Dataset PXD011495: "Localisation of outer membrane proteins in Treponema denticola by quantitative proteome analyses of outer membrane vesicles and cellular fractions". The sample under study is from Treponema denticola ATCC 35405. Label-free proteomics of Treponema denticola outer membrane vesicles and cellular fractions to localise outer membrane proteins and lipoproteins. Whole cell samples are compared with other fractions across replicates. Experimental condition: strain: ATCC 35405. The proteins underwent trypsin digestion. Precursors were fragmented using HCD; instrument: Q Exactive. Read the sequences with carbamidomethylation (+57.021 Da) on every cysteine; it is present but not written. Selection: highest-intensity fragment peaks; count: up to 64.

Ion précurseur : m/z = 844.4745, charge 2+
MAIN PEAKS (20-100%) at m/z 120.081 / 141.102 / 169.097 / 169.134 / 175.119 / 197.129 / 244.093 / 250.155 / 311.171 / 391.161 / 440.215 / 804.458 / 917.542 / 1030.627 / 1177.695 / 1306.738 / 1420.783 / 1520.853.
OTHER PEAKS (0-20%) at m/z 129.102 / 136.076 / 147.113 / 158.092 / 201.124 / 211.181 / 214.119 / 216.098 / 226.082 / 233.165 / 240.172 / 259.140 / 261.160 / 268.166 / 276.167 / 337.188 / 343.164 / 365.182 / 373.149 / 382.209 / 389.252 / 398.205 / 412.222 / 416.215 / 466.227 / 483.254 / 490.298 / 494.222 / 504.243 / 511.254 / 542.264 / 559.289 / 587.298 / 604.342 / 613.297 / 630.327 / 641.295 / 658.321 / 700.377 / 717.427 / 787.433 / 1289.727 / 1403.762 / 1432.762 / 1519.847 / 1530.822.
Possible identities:
* APVNEFLISLNTLTR (very strong, 99%)
Modifications: none
Calculated mass: 1686.9305 Da
Bond coverage: 13 of 14
Species: Treponema denticola
Precursor neutral mass: 1686.934 Da
Order not shown by the fragments: A1-P2
Annotation:
- 175.119: y1
- 276.167: y2
- 389.252: y3
- 490.298: y4
- 604.342: y5
- 717.427: y6
- 804.458: y7
- 917.542: y8
- 1030.627: y9
- 1177.695: y10
- 1306.738: y11
- 1420.783: y12
- 1519.847: y13
- 169.097: b2
- 268.166: b3
- 382.209: b4
- 511.254: b5
- 658.321: b6
- 158.092: y1-NH3
- 259.140: y2-NH3
- 787.433: y7-NH3
- 1403.762: y12-NH3
- 250.155: b3-H2O
- 365.182: b4-NH3
- 494.222: b5-NH3
- 641.295: b6-NH3
- 141.102: a2
- 240.172: a3
- 483.254: a5
- 630.327: a6
- 169.134: int PV-CO
- 197.129: int PV
- 201.124: int IS
- 214.119: int VN
- 216.098: int NT
- 226.082: int NE-H2O
- 233.165: int FL-CO
- 244.093: int NE
- 261.160: int FL
- 311.171: int PVN
- 343.164: int VNE
- 373.149: int NEF-H2O
- 391.161: int NEF
- 416.215: int SLNT
- 440.215: int PVNE
- 504.243: int NEFL
- 120.081: immonium F
- 1520.853: y13 M+1